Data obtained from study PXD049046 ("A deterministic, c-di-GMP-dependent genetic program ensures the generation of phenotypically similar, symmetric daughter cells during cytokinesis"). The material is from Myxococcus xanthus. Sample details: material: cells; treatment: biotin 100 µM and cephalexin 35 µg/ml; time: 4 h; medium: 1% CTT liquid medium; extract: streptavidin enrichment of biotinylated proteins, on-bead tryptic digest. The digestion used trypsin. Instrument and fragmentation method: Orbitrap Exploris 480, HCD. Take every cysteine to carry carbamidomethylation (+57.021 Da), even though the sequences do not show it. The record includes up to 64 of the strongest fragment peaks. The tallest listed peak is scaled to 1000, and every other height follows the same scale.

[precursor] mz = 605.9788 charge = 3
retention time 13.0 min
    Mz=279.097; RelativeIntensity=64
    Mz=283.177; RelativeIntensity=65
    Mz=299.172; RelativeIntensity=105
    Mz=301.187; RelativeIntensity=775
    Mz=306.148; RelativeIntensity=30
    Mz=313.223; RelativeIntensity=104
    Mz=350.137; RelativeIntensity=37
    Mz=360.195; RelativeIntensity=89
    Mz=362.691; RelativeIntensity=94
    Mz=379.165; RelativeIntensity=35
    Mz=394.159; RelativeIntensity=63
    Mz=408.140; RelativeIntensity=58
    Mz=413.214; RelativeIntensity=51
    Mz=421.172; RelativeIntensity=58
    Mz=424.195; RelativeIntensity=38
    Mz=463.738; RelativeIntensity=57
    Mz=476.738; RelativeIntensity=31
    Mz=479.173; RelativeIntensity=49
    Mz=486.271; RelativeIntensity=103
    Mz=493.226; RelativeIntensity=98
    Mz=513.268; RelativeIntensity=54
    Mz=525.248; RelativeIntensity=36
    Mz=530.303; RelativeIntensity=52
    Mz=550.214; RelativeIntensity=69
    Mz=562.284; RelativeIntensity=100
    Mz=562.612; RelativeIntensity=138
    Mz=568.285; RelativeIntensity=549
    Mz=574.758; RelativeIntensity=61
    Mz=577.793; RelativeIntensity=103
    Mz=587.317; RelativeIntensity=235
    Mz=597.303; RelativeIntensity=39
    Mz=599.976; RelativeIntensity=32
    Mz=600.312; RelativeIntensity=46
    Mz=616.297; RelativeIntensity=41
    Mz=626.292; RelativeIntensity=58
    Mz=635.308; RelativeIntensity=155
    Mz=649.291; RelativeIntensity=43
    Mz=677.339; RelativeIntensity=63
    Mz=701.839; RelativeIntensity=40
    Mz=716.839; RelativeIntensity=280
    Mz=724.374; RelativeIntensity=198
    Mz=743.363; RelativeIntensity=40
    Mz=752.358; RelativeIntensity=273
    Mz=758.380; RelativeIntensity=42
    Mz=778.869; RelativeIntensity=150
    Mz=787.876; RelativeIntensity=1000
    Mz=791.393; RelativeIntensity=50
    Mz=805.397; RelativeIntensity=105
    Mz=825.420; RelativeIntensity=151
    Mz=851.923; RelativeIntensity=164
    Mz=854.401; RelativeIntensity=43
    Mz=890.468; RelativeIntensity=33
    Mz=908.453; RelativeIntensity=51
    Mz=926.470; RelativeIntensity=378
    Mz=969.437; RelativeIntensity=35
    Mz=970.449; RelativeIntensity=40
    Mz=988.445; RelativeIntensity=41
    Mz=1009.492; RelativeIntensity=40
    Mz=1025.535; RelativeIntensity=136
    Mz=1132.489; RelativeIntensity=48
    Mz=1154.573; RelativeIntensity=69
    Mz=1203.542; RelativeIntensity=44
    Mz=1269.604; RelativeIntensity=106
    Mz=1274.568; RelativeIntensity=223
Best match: IKAAYDEVTTHTGQPGK
Chance of being right: 0.99
Elemental formula: C79H126N22O27; Monoisotopic mass: 1814.9163 Da; Intensity explained: 76%; Backbone bonds with an ion: 13 of 16; From protein: Phosphatidylserine decarboxylase proenzyme (psd, Q1D614); Organism: Myxococcus xanthus; Neutral mass: 1814.915 Da; Order not fixed by the main ion series: G13-Q14, P15-K17
Interpreted peaks:
    Mz=279.097; RelativeIntensity=64; ion=int. YD
    Mz=283.177; RelativeIntensity=65; ion=y3-H2O+
    Mz=299.172; RelativeIntensity=105; ion=?
    Mz=301.187; RelativeIntensity=775; ion=y3+
    Mz=306.148; RelativeIntensity=30; ion=?
    Mz=313.223; RelativeIntensity=104; ion=b3+
    Mz=350.137; RelativeIntensity=37; ion=int. AYD
    Mz=360.195; RelativeIntensity=89; ion=?
    Mz=362.691; RelativeIntensity=94; ion=y7++
    Mz=379.165; RelativeIntensity=35; ion=?
    Mz=394.159; RelativeIntensity=63; ion=?
    Mz=408.140; RelativeIntensity=58; ion=int. YDE
    Mz=413.214; RelativeIntensity=51; ion=y8++
    Mz=421.172; RelativeIntensity=58; ion=int. AAYD
    Mz=424.195; RelativeIntensity=38; ion=int. HTGQ
    Mz=463.738; RelativeIntensity=57; ion=y9++
    Mz=476.738; RelativeIntensity=31; ion=?
    Mz=479.173; RelativeIntensity=49; ion=?
    Mz=486.271; RelativeIntensity=103; ion=y5+
    Mz=493.226; RelativeIntensity=98; ion=?
    Mz=513.268; RelativeIntensity=54; ion=y10++
    Mz=525.248; RelativeIntensity=36; ion=?
    Mz=530.303; RelativeIntensity=52; ion=b5-NH3+
    Mz=550.214; RelativeIntensity=69; ion=?
    Mz=562.284; RelativeIntensity=100; ion=?
    Mz=562.612; RelativeIntensity=138; ion=?
    Mz=568.285; RelativeIntensity=549; ion=y16+++
    Mz=574.758; RelativeIntensity=61; ion=?
    Mz=577.793; RelativeIntensity=103; ion=y11++
    Mz=587.317; RelativeIntensity=235; ion=y6+
    Mz=597.303; RelativeIntensity=39; ion=?
    Mz=599.976; RelativeIntensity=32; ion=p-H2O+++
    Mz=600.312; RelativeIntensity=46; ion=p-H2O+++ isotope
    Mz=616.297; RelativeIntensity=41; ion=?
    Mz=626.292; RelativeIntensity=58; ion=?
    Mz=635.308; RelativeIntensity=155; ion=y12++
    Mz=649.291; RelativeIntensity=43; ion=?
    Mz=677.339; RelativeIntensity=63; ion=?
    Mz=701.839; RelativeIntensity=40; ion=?
    Mz=716.839; RelativeIntensity=280; ion=y13++
    Mz=724.374; RelativeIntensity=198; ion=y7+
    Mz=743.363; RelativeIntensity=40; ion=?
    Mz=752.358; RelativeIntensity=273; ion=y14++
    Mz=758.380; RelativeIntensity=42; ion=b14++
    Mz=778.869; RelativeIntensity=150; ion=y15-H2O++
    Mz=787.876; RelativeIntensity=1000; ion=y15++
    Mz=791.393; RelativeIntensity=50; ion=b7+
    Mz=805.397; RelativeIntensity=105; ion=?
    Mz=825.420; RelativeIntensity=151; ion=y8+
    Mz=851.923; RelativeIntensity=164; ion=y16++
    Mz=854.401; RelativeIntensity=43; ion=?
    Mz=890.468; RelativeIntensity=33; ion=b8+
    Mz=908.453; RelativeIntensity=51; ion=y9-H2O+
    Mz=926.470; RelativeIntensity=378; ion=y9+
    Mz=969.437; RelativeIntensity=35; ion=?
    Mz=970.449; RelativeIntensity=40; ion=?
    Mz=988.445; RelativeIntensity=41; ion=?
    Mz=1009.492; RelativeIntensity=40; ion=?
    Mz=1025.535; RelativeIntensity=136; ion=y10+
    Mz=1132.489; RelativeIntensity=48; ion=?
    Mz=1154.573; RelativeIntensity=69; ion=y11+
    Mz=1203.542; RelativeIntensity=44; ion=?
    Mz=1269.604; RelativeIntensity=106; ion=y12+
    Mz=1274.568; RelativeIntensity=223; ion=?